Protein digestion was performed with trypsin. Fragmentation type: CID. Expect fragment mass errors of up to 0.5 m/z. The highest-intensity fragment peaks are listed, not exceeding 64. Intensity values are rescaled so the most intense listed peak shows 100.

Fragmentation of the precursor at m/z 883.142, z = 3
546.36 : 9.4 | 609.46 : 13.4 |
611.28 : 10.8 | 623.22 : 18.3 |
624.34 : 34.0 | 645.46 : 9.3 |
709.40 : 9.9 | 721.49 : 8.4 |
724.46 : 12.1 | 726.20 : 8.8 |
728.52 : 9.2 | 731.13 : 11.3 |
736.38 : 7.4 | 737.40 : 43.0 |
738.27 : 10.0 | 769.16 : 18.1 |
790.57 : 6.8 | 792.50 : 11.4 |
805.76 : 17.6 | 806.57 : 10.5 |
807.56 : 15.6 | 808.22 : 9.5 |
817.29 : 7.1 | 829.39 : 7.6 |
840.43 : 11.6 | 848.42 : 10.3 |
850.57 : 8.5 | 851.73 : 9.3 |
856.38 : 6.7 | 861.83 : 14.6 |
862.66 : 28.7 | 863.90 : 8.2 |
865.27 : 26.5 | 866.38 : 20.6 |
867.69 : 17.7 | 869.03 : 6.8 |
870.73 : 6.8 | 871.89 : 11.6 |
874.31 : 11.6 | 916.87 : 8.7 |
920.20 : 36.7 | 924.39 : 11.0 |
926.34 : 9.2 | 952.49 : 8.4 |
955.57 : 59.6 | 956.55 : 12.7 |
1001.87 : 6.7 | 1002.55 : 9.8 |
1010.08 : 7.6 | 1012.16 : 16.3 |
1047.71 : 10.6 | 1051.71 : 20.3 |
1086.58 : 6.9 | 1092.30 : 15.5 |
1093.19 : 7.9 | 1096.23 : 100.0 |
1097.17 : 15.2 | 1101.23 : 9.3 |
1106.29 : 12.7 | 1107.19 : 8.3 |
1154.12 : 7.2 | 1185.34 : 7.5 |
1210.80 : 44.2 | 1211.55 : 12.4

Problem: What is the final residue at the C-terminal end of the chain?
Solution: Lysine [K].

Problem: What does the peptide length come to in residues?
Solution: Length: 22 residues.

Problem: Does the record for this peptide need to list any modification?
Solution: Yes, report a TMT 6/10/11-plex tag on K22.

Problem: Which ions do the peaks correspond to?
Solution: 546.36 [y3], 645.46 [y4], 724.46 [y11(2+)], 862.66 [y13(2+)], 920.20 [y14(2+)], 955.57 [y15(2+)], 1012.16 [y16(2+)], 1047.71 [y17(2+)], 1096.23 [y18(2+)], 1210.80 [y20(2+)], 924.39 [b9], 952.49 [b17(2+)], 1001.87 [b18(2+)], 1051.71 [b19(2+)], 1101.23 [b20(2+)]

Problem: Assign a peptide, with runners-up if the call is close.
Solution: NIDNPALADIYTEHAHQVVVAK(tmt)
Probability correct: 0.99
Not ruled out: none in contention